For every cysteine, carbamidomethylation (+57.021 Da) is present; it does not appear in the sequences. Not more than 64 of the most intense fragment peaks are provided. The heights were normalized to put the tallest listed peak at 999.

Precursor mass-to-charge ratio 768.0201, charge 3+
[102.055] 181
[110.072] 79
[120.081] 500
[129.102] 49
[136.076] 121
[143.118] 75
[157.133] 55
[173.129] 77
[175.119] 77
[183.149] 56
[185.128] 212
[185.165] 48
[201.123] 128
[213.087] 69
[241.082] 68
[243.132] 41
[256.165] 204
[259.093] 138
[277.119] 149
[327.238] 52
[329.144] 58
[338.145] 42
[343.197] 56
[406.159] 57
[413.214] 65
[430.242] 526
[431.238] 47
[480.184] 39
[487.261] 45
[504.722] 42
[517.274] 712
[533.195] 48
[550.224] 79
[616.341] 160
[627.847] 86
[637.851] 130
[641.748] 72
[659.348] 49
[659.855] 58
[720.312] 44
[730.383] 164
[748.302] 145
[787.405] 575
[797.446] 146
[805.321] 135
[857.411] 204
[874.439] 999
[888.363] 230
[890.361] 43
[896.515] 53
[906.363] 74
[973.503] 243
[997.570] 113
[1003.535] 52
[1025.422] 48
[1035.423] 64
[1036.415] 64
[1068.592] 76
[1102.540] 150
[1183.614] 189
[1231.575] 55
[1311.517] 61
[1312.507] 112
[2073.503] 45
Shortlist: {"[Acetyl]-PNNPDWGTFEEVSGNVSPGTR": "very strong"}
Matched intensity: 63%; Bond coverage: 9 of 20; Neutral mass: 2301.038 Da
Ion assignments: 102.055 Imm-E, 120.081 Imm-F, 175.119 y1, 213.087 internal-PD, 241.082 internal-EE-H2O, 259.093 internal-EE, 277.119 internal-FE, 406.159 internal-FEE, 413.214 y4-NH3, 430.242 y4, 487.261 y10++, 517.274 y5, 616.341 y6, 730.383 y7, 748.302 b6-H2O, 787.405 y8, 805.321 b7-H2O, 857.411 y9-NH3, 874.439 y9, 906.363 b8-H2O, 973.503 y10, 1102.540 y11, 1311.517 b11-H2O, 1312.507 b11-NH3

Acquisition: The analysed material came from Homo sapiens. The sample: material: formalin-fixed paraffin-embedded tumor tissue; clinical group: diffuse large B-cell lymphoma; mixed: patient tumor and super-SILAC cell line standard; extract: tryptic peptides, strong anion exchange fractionation. Digestion protease: trypsin. Fragmented by HCD.